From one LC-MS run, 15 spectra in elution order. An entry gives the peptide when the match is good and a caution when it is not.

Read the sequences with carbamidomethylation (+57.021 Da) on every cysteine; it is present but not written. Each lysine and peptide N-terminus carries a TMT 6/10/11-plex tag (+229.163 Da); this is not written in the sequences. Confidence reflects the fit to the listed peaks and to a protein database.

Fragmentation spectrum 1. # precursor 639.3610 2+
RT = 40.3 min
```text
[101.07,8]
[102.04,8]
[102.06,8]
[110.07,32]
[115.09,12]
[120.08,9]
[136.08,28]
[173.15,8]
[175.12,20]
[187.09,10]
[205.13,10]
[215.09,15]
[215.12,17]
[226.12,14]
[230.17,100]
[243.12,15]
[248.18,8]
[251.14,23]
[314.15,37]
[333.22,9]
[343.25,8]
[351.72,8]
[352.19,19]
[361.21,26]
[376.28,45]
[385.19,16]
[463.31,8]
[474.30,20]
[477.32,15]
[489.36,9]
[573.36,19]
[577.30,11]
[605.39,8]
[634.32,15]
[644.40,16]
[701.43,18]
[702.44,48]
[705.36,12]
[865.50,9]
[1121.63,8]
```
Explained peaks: -
Peptide matches: none found
Measured neutral mass: 1276.707 Da

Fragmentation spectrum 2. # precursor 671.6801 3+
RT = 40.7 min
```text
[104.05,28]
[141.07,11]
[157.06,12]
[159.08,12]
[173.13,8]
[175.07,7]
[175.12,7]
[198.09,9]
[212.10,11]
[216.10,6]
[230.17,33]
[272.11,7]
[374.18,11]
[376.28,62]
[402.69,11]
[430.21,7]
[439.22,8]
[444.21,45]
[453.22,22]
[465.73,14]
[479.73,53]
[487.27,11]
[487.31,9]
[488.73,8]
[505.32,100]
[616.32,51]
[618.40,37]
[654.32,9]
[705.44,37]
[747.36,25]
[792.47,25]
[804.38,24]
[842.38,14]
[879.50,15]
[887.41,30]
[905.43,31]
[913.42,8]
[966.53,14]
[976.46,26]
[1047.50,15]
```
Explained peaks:
m/z 104.05: immonium M
m/z 230.17: whole tag
m/z 376.28: y(1)
m/z 487.27: b(3)
m/z 966.53: y(6)
m/z 976.46: b(7)
m/z 1047.50: b(8)
Peptide matches:
1. AGETMEQALM(+15.99)AVCK 50%
2. another sequence or form 50%
Measured neutral mass: 2012.018 Da

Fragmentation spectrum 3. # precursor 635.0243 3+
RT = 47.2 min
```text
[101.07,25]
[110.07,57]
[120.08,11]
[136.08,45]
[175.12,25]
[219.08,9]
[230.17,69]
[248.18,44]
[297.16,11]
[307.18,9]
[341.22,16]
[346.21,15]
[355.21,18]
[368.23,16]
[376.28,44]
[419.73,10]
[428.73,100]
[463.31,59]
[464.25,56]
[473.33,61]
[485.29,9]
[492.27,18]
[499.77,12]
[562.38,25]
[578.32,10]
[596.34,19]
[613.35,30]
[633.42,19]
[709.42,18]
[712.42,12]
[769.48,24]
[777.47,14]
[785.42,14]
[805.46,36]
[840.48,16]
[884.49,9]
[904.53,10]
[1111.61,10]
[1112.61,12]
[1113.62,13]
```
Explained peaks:
m/z 101.07: immonium Q
m/z 136.08: immonium Y
m/z 230.17: whole tag
m/z 297.16: internal PAQ
m/z 376.28: y(1)
m/z 473.33: y(2)
m/z 485.29: b(3)
m/z 613.35: b(4)
m/z 712.42: b(5)
m/z 769.48: y(5)
m/z 785.42: y(12)-NH3(2+)
m/z 840.48: b(6)
Peptide matches:
1. SPAQVQYMPAQPK 95%
Calculated mass: 1902.0439 Da | Bonds covered: 7 of 12 | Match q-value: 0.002 | Organism: Oreochromis niloticus | Measured neutral mass: 1902.051 Da | Residues whose order the peaks leave open: S1-A3, Y7-M8, P9-Q11
Apparently also in the isolation window: HGATIM(+15.99)AAVGDAVSK, charge 3, m/z 634.69; its peaks: y(2) 463.31, y(3) 562.38, b(4) 596.34, y(4) 633.42, b(5) 709.42, y(6) 805.46, y(7) 904.53

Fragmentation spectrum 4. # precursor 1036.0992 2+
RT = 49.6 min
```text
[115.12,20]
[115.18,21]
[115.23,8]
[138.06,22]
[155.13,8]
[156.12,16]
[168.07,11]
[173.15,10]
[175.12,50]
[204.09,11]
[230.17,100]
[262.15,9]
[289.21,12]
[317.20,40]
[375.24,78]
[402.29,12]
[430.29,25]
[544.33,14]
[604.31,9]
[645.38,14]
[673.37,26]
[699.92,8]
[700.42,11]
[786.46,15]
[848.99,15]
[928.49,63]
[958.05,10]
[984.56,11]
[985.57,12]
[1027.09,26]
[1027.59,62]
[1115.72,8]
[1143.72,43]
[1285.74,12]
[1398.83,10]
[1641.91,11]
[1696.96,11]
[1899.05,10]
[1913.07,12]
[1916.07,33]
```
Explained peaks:
m/z 175.12: y(1)
m/z 230.17: whole tag
m/z 262.15: y(2)
m/z 289.21: a(1)
m/z 317.20: b(1)
m/z 375.24: y(3)
m/z 402.29: a(2)
m/z 430.29: b(2)
m/z 544.33: b(3)
m/z 604.31: y(5)
m/z 645.38: a(4)
m/z 673.37: b(4)
m/z 699.92: y(10)(2+)
m/z 700.42: y(10)(2+) 13C
m/z 786.46: b(5)
m/z 848.99: b(11)(2+)
m/z 928.49: y(8)
m/z 1027.09: precursor-H2O(2+)
m/z 1027.59: precursor-NH3(2+)
m/z 1115.72: a(6)
m/z 1143.72: b(6)
m/z 1285.74: y(9)
m/z 1398.83: y(10)
m/z 1641.91: y(12)
m/z 1696.96: b(11)
Peptide matches:
1. SINELKPQVNDLSR 99%
Calculated mass: 2070.1839 Da | Bonds covered: 10 of 13 | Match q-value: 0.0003 | Organism: Oreochromis niloticus | Measured neutral mass: 2070.184 Da | Residues whose order the peaks leave open: P7-V9, N10-D11

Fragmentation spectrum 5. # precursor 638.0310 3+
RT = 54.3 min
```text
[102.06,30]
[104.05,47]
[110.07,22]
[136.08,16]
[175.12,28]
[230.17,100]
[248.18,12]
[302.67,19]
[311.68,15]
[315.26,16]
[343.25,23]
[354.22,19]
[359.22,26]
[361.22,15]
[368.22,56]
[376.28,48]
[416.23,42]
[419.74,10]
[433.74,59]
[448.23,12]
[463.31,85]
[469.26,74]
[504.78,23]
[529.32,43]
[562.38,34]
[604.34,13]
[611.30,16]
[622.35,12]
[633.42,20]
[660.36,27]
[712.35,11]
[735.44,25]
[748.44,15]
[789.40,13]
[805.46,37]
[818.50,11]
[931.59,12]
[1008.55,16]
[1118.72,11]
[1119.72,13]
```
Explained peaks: -
Peptide matches: no peptide assigned
Measured neutral mass: 1911.071 Da

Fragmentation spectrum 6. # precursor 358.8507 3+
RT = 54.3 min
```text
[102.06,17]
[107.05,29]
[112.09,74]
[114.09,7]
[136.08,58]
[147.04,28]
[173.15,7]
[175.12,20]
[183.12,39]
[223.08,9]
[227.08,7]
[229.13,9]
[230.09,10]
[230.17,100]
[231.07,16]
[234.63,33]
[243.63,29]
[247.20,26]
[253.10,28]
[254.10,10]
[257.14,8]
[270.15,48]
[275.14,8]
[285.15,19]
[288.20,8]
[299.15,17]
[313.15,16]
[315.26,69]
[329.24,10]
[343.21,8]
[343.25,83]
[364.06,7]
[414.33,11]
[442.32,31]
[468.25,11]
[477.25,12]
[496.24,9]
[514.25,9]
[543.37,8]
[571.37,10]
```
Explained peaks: -
Peptide matches: unidentified
Measured neutral mass: 1073.530 Da

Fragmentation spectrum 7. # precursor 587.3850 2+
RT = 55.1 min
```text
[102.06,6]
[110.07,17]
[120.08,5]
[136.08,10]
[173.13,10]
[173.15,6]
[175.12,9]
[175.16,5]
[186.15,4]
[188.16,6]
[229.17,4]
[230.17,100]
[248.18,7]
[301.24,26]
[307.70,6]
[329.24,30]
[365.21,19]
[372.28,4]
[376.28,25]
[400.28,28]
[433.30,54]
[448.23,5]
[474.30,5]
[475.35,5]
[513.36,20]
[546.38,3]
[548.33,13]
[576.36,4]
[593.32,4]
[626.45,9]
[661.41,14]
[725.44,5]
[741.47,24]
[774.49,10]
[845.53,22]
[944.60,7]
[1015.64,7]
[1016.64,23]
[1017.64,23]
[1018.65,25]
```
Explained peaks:
m/z 230.17: whole tag
m/z 301.24: a(1)
m/z 329.24: b(1)
m/z 372.28: a(2)
m/z 376.28: y(1)
m/z 400.28: b(2)
m/z 433.30: y(2)
m/z 513.36: b(3)
m/z 548.33: y(3)
m/z 626.45: b(4)
m/z 661.41: y(4)
m/z 741.47: b(5)
m/z 774.49: y(5)
m/z 845.53: y(6)
Peptide matches:
1. VALLDGK 45%
2. VALIDGK 45%
Measured neutral mass: 1172.755 Da

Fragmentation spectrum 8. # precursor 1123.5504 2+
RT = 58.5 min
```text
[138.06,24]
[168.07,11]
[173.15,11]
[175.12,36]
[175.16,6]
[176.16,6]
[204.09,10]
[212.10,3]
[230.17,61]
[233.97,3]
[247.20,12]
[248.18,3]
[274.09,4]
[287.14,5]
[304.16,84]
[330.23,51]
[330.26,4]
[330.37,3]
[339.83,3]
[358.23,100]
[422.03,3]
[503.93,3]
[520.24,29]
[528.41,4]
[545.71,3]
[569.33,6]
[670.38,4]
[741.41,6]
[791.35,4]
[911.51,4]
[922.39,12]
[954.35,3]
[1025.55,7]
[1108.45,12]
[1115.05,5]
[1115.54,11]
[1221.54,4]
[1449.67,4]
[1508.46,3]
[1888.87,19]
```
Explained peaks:
m/z 175.12: y(1)
m/z 212.10: internal PN
m/z 230.17: whole tag
m/z 287.14: y(2)-NH3
m/z 304.16: y(2)
m/z 330.23: a(1)
m/z 358.23: b(1)
m/z 520.24: y(4)
m/z 569.33: b(3)
m/z 670.38: b(4)
m/z 741.41: b(5)
m/z 791.35: y(7)
m/z 911.51: b(7)
m/z 922.39: y(8)
m/z 1025.55: b(8)
m/z 1108.45: y(10)
m/z 1115.05: precursor-NH3(2+)
m/z 1221.54: y(11)
m/z 1888.87: y(18)
Peptide matches:
1. QPNTAGLNIGEMGVDTDER 99%
Calculated mass: 2245.0848 Da | Bonds covered: 12 of 18 | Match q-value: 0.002 | Organism: Oreochromis niloticus | Measured neutral mass: 2245.086 Da | Residues whose order the peaks leave open: P2-N3, G6-L7, G10-E11, G13-D15, T16-D17

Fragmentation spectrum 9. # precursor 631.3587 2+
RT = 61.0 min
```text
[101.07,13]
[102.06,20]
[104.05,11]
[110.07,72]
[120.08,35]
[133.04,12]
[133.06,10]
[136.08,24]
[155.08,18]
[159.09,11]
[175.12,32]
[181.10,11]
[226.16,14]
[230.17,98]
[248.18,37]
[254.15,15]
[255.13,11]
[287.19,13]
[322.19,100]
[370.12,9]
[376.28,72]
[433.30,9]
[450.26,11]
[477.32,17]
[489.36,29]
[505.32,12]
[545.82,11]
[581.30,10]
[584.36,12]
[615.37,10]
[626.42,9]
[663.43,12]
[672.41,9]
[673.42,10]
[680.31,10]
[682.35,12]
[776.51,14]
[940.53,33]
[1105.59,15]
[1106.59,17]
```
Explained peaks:
m/z 101.07: immonium Q
m/z 120.08: immonium F
m/z 175.12: y(1)
m/z 230.17: whole tag
m/z 287.19: b(1)
m/z 322.19: y(2)
m/z 584.36: b(4)
m/z 940.53: b(7)
Peptide matches:
1. GPLSLQDFR 65%
2. another sequence or form 35%
Measured neutral mass: 1260.703 Da

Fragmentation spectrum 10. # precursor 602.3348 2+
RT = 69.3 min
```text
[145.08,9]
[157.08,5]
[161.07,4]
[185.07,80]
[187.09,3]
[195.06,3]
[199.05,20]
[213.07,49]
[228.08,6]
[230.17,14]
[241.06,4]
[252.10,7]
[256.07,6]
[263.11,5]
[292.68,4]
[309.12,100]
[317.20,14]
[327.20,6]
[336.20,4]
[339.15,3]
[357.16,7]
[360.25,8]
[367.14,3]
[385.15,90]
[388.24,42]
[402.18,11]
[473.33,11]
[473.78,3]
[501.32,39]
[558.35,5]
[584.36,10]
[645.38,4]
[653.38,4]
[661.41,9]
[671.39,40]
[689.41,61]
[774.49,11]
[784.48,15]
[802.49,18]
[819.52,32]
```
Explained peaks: -
Peptide matches: unknown
Measured neutral mass: 1202.655 Da

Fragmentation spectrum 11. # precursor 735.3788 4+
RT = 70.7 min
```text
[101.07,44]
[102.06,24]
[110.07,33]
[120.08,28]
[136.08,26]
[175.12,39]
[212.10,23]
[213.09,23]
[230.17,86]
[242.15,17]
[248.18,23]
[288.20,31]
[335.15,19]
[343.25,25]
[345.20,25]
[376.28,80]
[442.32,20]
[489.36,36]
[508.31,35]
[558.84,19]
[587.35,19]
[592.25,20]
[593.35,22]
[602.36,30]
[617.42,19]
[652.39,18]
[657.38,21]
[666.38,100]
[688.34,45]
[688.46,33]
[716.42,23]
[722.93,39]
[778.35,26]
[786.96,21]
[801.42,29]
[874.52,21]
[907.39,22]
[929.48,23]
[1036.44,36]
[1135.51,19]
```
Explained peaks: -
Peptide matches: no peptide assigned
Measured neutral mass: 2937.486 Da

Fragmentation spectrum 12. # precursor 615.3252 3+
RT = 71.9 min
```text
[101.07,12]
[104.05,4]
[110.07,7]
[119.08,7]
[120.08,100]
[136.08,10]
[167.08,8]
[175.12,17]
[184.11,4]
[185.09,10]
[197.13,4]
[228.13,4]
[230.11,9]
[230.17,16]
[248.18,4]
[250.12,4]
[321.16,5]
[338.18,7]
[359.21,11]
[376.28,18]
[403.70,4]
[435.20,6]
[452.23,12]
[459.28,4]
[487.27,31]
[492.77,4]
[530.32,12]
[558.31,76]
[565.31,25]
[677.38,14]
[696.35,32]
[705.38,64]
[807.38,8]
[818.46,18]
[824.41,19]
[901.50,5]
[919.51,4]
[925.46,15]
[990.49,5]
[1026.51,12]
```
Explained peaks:
m/z 101.07: immonium Q
m/z 104.05: immonium M
m/z 120.08: immonium F
m/z 136.08: immonium Y
m/z 175.12: y(1)
m/z 228.13: internal LN
m/z 230.11: internal TQ
m/z 230.17: whole tag
m/z 321.16: y(2)-NH3
m/z 338.18: y(2)
m/z 359.21: b(1)
m/z 435.20: y(3)-NH3
m/z 452.23: y(3)
m/z 459.28: a(2)
m/z 487.27: b(2)
m/z 530.32: a(3)
m/z 558.31: b(3)
m/z 565.31: y(4)
m/z 677.38: a(4)
m/z 696.35: y(5)
m/z 705.38: b(4)
m/z 807.38: y(6)-NH3
m/z 818.46: b(5)
m/z 824.41: y(6)
m/z 901.50: b(6)-H2O
m/z 919.51: b(6)
m/z 925.46: y(7)
m/z 1026.51: y(8)
Peptide matches:
1. EQAFLTTQMLNYR 99%
Calculated mass: 1842.9501 Da | Bonds covered: 12 of 12 | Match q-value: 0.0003 | Organism: Oreochromis niloticus | Measured neutral mass: 1842.954 Da | Residues whose order the peaks leave open: none

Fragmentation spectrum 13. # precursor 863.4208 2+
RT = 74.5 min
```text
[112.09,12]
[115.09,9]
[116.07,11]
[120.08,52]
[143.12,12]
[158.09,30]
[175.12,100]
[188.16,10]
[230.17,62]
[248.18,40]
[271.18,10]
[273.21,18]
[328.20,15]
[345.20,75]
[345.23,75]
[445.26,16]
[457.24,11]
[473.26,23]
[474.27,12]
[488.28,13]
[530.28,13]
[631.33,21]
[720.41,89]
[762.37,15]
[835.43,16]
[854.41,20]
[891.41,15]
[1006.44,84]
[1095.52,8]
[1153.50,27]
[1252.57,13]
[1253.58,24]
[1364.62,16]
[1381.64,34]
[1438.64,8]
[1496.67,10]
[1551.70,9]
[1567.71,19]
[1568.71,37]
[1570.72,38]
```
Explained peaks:
m/z 112.09: immonium R-NH3
m/z 120.08: immonium F
m/z 158.09: y(1)-NH3
m/z 175.12: y(1)
m/z 230.17: whole tag
m/z 271.18: y(2)-NH3
m/z 328.20: y(3)-NH3
m/z 345.20: b(1)
m/z 345.23: y(3)
m/z 445.26: a(2)
m/z 457.24: y(4)-NH3
m/z 473.26: b(2)
m/z 474.27: y(4)
m/z 530.28: b(3)
m/z 631.33: b(4)
m/z 720.41: y(6)
m/z 762.37: b(5)
m/z 835.43: y(7)
m/z 854.41: precursor-H2O(2+)
m/z 891.41: b(6)
m/z 1006.44: b(7)
m/z 1095.52: y(9)
m/z 1153.50: b(8)
m/z 1252.57: b(9)
m/z 1253.58: y(11)
m/z 1364.62: y(12)-NH3
m/z 1438.64: b(11)
Peptide matches:
1. DQGTMEDFVEGLR 99%
Calculated mass: 1724.8242 Da | Bonds covered: 12 of 12 | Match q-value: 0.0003 | Organism: Oreochromis niloticus | Measured neutral mass: 1724.827 Da | Residues whose order the peaks leave open: none

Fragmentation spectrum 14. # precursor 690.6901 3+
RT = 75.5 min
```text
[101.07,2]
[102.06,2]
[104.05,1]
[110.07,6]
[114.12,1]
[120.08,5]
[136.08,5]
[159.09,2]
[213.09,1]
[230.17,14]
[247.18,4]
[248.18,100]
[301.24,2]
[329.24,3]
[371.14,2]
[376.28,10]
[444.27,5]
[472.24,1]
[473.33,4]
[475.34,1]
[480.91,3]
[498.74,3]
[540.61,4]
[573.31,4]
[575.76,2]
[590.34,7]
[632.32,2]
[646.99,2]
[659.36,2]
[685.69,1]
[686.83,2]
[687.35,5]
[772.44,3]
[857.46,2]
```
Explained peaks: -
Peptide matches: none found
Measured neutral mass: 2069.048 Da

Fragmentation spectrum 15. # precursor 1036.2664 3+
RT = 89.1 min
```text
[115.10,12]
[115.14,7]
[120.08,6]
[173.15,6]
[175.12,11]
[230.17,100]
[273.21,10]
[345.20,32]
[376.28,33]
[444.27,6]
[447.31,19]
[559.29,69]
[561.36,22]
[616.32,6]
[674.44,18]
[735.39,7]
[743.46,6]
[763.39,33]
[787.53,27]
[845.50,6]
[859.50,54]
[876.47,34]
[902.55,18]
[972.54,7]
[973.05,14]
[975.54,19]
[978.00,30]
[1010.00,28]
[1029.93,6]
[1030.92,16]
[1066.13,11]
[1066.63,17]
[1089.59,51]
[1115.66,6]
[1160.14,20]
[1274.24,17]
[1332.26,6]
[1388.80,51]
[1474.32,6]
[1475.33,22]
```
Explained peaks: -
Peptide matches: unassigned
Measured neutral mass: 3105.777 Da

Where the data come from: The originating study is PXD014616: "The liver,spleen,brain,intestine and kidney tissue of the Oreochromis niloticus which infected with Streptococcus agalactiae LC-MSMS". The biological material was derived from Oreochromis niloticus niloticus. Sample conditions: fraction: 5. Digestion was done with trypsin. Tandem mass spectra were obtained on Q Exactive by means of HCD fragmentation.